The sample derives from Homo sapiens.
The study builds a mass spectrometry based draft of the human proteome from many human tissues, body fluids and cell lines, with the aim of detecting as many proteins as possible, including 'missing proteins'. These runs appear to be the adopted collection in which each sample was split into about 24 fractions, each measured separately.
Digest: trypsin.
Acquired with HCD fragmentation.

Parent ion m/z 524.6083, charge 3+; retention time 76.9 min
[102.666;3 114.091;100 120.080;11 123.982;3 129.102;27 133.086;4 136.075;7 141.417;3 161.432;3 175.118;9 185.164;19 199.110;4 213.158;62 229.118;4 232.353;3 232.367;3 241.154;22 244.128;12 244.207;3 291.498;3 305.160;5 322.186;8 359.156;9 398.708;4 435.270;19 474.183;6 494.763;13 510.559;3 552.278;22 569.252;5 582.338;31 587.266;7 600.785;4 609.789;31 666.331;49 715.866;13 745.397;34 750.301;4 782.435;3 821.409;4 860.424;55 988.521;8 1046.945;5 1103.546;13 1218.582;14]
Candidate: (+42.01)-VVLDDKDYFLFR (prob. 99%)
Modifications: acetylation on the N-terminus | Molecular formula: C75H110N16O21 | Organism: Homo sapiens | Observed mass: 1570.803 Da | Order not fixed by the main ion series: none
Annotation:
[102.666;3(unknown) 114.091;100(a1) 120.080;11(Imm-F) 123.982;3(unknown) 129.102;27(unknown) 133.086;4(unknown) 136.075;7(Imm-Y) 141.417;3(unknown) 161.432;3(unknown) 175.118;9(y1) 185.164;19(unknown) 199.110;4(unknown) 213.158;62(a2) 229.118;4(int. LD) 232.353;3(unknown) 232.367;3(unknown) 241.154;22(b2) 244.128;12(int. DK) 244.207;3(unknown) 291.498;3(unknown) 305.160;5(y2-NH3) 322.186;8(y2) 359.156;9(int. DDK) 398.708;4(unknown) 435.270;19(y3) 474.183;6(int. DDKD) 494.763;13(y7++) 510.559;3(unknown) 552.278;22(y8++) 569.252;5(unknown) 582.338;31(y4) 587.266;7(unknown) 600.785;4(y9-H2O++) 609.789;31(y9++) 666.331;49(y10++) 715.866;13(y11++) 745.397;34(y5) 750.301;4(unknown) 782.435;3(unknown) 821.409;4(unknown) 860.424;55(y6) 988.521;8(y7) 1046.945;5(unknown) 1103.546;13(y8) 1218.582;14(y9)]